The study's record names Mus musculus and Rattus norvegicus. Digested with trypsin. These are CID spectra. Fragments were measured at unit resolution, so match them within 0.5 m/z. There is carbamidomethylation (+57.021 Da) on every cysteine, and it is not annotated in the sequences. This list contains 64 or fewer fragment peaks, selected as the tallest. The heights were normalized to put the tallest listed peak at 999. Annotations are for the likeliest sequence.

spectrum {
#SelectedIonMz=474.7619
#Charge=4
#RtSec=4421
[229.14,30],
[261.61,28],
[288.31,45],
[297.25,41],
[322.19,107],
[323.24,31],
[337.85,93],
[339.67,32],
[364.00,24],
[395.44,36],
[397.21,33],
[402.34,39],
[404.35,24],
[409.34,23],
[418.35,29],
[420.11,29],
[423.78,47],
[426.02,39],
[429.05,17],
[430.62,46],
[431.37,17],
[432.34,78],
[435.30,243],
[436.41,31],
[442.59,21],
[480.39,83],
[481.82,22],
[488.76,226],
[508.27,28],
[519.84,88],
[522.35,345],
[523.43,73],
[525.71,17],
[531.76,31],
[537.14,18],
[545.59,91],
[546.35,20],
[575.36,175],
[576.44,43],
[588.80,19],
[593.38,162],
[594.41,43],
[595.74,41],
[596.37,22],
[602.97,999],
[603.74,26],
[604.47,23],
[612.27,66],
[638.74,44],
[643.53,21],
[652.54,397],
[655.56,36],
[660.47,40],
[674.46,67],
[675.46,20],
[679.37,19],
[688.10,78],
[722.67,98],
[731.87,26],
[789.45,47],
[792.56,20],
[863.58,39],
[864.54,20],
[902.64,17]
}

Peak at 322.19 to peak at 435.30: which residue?
For a gap of 113.11, the match is leucine or isoleucine (L/I), with residue mass 113.08.

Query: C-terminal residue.
It is arginine (R).

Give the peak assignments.
322.19,y2
435.30,y3
522.35,y4
593.38,y5
792.56,b7
432.34,b8 2+
488.76,b9 2+
545.59,b10 2+
602.97,b11 2+
652.54,b12 2+
575.36,y5-H2O
789.45,y7-H2O
722.67,b14-H2O 2+ or y13-NH3 2+
523.43,y4 isotope
576.44,y5-H2O isotope
594.41,y5 isotope

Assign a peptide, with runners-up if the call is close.
LGQHIENALLDVASLFR
Chance of being right: 0.99

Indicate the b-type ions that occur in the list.
b7, b8, b9, b10, b11 and b12.

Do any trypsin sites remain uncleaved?
Count: 0.